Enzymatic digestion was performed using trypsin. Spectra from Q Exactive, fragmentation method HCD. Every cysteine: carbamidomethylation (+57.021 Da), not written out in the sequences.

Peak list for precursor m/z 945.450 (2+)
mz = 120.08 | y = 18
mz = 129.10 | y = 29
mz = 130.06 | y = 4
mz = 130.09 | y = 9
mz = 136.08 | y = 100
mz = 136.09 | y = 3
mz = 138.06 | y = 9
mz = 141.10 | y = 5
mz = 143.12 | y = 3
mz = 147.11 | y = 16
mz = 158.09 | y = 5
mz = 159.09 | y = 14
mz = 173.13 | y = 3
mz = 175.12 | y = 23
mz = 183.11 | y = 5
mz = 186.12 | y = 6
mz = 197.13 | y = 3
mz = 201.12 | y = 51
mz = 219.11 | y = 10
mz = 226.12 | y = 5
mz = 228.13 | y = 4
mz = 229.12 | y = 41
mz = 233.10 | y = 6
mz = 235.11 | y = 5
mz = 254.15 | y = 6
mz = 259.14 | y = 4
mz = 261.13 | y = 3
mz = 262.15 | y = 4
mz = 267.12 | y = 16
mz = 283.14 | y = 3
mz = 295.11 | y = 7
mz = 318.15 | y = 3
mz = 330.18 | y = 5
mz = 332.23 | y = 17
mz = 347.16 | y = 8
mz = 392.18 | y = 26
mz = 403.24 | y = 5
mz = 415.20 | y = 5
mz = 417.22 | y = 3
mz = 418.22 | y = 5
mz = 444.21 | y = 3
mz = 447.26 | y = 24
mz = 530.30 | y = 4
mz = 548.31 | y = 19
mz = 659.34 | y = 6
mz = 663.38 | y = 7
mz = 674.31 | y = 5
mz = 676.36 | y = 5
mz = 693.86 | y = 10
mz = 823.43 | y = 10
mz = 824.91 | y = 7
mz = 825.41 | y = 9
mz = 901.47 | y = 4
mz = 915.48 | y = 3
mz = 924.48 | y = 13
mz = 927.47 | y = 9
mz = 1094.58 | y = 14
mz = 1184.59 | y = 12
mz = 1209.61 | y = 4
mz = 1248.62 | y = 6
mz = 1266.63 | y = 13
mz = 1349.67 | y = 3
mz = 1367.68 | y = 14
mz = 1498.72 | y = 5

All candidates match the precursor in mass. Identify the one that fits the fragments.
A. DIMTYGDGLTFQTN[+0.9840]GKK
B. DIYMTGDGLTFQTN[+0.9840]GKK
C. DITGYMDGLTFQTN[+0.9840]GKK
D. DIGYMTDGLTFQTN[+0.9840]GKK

DIYMTGDGLTFQTN[+0.9840]GKK, option B. Matched b and y ion counts: 11 for A, 14 for B, 10 for C and 10 for D.

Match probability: 0.99
Interpreted peaks: F immonium (120.08); y1-H2O+ (129.10); y1-NH3+ (130.09); Y immonium (136.08); y1+ (147.11); GK internal (186.12); a2+ (201.12); b2+ (229.12); MT internal (233.10); YM-CO internal (267.12); YM internal (295.11); y3+ (332.23); b3+ (392.18); y4+ (447.26); y5+ (548.31); y6-NH3+ (659.34); y6+ (676.36); y7+ (823.43); y8+ (924.48); y10+ (1094.58); y11+ (1209.61); y12-H2O+ (1248.62); y12+ (1266.63); y13-H2O+ (1349.67); y13+ (1367.68); y14+ (1498.72)